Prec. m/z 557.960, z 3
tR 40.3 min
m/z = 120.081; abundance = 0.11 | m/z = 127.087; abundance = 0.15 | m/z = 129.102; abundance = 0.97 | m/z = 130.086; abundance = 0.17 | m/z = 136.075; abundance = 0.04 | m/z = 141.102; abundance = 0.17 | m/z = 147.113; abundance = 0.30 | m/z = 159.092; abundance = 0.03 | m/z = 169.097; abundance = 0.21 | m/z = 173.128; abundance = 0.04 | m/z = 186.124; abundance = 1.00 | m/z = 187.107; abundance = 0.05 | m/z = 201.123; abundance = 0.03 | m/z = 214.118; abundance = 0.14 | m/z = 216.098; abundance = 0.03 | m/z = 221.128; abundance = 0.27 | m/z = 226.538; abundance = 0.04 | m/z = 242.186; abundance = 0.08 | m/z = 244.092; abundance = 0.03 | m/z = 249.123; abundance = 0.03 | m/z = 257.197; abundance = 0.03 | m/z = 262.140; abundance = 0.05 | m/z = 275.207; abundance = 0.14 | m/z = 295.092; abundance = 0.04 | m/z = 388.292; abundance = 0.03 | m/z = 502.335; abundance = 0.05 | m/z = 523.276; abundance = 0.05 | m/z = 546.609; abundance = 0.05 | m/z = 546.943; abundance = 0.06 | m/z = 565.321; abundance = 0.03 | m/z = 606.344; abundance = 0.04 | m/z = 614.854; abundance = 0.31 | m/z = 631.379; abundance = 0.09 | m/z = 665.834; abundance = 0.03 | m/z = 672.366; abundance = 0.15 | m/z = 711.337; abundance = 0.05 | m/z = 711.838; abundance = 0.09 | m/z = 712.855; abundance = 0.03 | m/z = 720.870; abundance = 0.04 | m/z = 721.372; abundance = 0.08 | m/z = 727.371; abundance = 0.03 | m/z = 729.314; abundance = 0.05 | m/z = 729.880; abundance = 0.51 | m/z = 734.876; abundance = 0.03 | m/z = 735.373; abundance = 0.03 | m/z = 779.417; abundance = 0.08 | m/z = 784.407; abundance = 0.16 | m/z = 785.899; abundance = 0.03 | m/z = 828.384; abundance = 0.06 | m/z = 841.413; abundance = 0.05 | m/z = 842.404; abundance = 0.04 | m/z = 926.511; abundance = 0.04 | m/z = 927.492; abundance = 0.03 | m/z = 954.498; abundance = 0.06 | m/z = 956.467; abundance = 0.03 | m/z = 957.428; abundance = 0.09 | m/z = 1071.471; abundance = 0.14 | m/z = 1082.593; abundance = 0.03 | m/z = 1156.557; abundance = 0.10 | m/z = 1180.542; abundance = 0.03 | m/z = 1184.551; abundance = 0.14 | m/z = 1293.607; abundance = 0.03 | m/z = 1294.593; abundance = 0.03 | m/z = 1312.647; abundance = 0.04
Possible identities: {"NVDDVRNEVENLKK": "99%"}
Formula: C69H118N22O26
Calculated monoisotopic mass: 1670.8588 Da
Matched intensity: 60%
Bonds covered: 10 of 13
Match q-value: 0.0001
From protein: S-layer protein (Ferpe_1133, H9UCJ1)
Position in protein: 194-207
Precursor neutral mass: 1670.858 Da
Stretches of unproven order: R6-V9
Explained peaks: [(129.102, "y1-H2O"), (130.086, "y1-NH3"), (147.113, "y1"), (186.124, "a2"), (214.118, "b2"), (216.098, "NE-CO internal"), (242.186, "LK internal"), (244.092, "NE internal"), (257.197, "y2-H2O"), (275.207, "y2"), (388.292, "y3"), (502.335, "y4"), (565.321, "y9++"), (606.344, "y10-NH3++"), (614.854, "y10++"), (631.379, "y5"), (672.366, "y11++"), (720.870, "y12-H2O++"), (721.372, "y12-NH3++"), (729.880, "y12++"), (779.417, "y13++")]

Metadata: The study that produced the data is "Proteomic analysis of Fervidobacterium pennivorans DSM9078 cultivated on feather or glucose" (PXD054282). Source organism: Fervidobacterium pennivorans DSM 9078. Protease used: trypsin. MS instrument: Orbitrap Exploris 480.